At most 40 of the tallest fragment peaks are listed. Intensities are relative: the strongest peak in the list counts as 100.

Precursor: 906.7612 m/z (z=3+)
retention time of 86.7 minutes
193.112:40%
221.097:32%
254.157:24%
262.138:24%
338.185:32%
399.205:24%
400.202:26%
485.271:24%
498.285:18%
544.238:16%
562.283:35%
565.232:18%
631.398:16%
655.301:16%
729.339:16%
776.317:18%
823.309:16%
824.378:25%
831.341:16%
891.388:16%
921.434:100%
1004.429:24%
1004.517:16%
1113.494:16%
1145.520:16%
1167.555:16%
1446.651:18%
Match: GYDVLLLSDEIDAFVM(+15.99)PGVNEYDK
Confidence: weak
Neutral mass: 2717.262 Da
What each peak is:
y2	262.138
y7	824.378
y8	921.434
y10	1167.555

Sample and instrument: Recorded for this sample: organism: Helicobacter pylori. The peptides result from digestion with trypsin.